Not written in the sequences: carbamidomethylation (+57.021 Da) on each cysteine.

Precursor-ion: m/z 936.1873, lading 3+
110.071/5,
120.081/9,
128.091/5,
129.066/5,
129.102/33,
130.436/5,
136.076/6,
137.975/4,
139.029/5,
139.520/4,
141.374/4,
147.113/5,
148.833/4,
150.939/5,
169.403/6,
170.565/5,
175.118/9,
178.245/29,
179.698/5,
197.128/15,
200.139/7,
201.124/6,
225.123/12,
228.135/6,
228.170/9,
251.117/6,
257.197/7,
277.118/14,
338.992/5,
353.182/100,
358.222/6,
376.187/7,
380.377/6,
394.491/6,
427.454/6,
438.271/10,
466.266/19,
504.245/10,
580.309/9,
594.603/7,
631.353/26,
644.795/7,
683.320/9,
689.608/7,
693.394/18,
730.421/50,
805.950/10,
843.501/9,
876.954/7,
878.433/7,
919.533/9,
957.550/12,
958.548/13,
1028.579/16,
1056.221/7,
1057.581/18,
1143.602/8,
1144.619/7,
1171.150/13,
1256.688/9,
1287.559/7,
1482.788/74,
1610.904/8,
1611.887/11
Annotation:
175.118  y1+
631.353  y6+
730.421  y7+
843.501  y8+
957.550  y9+
1028.579  y10+
1143.602  y11+
1256.688  y12+
1482.788  y14+
1610.904  y15+
805.950  y15++
919.533  y17++
1057.581  y19++
1171.150  y21++
225.123  b2+
353.182  b3+
466.266  b4+
580.309  b5+
693.394  b6+
197.128  a2+
438.271  a4+
200.139  internal IN-CO
228.135  internal IN
228.170  internal VK
257.197  internal KK
277.118  internal FE
376.187  internal FEV
504.245  internal NIFE
120.081  Imm-F
958.548  y9+ isotope
Peptide call: (pyro)-EIQINIFEVKKPELDANIVGTNIAR (prob. 75%)

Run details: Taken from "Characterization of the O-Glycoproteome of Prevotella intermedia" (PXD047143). Origin (species): Prevotella intermedia ATCC 25611 = DSM 20706. Sample details: strain: ATCC 25611. Digested with trypsin. Instrument | Orbitrap Fusion Lumos.